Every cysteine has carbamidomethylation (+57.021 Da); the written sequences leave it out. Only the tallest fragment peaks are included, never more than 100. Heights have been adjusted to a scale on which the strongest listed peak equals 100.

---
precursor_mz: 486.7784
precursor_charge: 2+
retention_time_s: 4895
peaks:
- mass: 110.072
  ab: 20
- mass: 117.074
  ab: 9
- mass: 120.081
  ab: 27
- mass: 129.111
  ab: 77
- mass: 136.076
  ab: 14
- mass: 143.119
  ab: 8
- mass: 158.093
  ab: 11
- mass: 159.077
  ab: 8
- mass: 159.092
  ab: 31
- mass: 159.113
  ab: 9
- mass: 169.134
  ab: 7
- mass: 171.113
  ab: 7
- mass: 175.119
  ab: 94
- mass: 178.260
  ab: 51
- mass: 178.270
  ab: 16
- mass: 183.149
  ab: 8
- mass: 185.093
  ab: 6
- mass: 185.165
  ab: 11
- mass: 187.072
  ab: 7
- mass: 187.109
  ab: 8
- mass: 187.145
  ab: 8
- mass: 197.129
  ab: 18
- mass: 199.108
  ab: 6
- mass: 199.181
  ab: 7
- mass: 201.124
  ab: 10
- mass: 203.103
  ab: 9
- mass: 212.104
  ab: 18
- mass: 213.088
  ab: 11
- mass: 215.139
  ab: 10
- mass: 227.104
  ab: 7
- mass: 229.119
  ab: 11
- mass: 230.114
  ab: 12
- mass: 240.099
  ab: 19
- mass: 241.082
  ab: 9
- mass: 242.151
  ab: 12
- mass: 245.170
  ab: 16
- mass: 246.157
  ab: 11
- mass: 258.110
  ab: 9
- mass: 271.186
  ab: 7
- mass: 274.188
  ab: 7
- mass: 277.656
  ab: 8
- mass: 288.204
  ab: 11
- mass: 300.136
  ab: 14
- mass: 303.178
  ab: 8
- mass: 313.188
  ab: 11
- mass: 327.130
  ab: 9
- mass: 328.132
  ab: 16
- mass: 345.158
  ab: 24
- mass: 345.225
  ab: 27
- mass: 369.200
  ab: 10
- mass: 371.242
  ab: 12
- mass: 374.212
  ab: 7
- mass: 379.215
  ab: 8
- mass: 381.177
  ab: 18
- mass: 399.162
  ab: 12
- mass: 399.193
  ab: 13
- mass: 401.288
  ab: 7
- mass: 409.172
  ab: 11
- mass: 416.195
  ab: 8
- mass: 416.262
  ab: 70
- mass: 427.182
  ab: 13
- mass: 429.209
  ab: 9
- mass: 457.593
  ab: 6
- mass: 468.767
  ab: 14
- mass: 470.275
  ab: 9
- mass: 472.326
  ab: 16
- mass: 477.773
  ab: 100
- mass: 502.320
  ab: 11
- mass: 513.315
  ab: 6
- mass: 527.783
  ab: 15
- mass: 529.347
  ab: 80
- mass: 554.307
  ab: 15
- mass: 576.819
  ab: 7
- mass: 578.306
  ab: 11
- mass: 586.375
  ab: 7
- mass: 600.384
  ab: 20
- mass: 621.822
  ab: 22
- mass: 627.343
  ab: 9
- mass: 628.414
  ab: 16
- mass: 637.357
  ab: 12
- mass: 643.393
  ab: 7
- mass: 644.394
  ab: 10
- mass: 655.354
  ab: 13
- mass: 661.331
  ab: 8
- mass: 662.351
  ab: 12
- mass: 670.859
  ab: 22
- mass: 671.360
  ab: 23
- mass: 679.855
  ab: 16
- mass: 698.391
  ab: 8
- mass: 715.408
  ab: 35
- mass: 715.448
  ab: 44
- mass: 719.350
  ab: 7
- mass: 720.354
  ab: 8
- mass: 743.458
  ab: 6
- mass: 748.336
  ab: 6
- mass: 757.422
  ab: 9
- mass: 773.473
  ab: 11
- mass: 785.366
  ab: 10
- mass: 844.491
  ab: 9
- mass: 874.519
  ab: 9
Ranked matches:
1. QESVLAGLR (0.99)
Theoretical neutral mass: 971.5400 Da
Cleavages seen: 8 of 8
Source protein: Bifunctional enzyme IspD/IspF (ispDF, Q2K8V5)
Neutral mass: 971.542 Da
Order taken from the database: none
Peaks accounted for: [(158.093, "y1-17"), (175.119, "y1"), (230.114, "a2"), (240.099, "b2-18"), (241.082, "b2-17"), (242.151, "internal LAG"), (258.110, "b2"), (288.204, "y2"), (327.130, "b3-18"), (345.225, "y3"), (416.262, "y4"), (427.182, "b4-17"), (477.773, "p-18(2+)"), (529.347, "y5"), (628.414, "y6"), (715.448, "y7"), (844.491, "y8")]

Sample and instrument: The specimen is from Rhizobium etli CFN 42. Recorded for this sample: strain: CFN42; material: free-living cells; setting: free-living culture; time: 6 h growth; medium: minimal medium with ammonium chloride and succinate. Digestion was done with trypsin. MS/MS on LTQ, fragmentation by HCD.